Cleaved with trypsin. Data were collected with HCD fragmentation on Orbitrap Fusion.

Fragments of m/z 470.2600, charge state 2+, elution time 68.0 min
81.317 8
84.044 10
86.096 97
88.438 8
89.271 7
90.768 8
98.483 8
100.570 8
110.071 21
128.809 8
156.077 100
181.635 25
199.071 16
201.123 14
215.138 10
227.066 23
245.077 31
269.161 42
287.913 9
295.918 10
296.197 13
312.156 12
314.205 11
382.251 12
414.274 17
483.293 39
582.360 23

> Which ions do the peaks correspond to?
imm(E-H2O)	84.044
imm(L/I)	86.096
imm(H)	110.071
y1	156.077
int. VT	201.123
int. TI	215.138
b2-H2O	227.066
b2	245.077
y2	269.161
int. IVT-H2O	296.197
int. IVT	314.205
y4	483.293
y5	582.360

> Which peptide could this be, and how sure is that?
EDIVTIIH, firm, 99%

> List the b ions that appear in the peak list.
b2.

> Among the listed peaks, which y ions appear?
y1, y2, y4 and y5.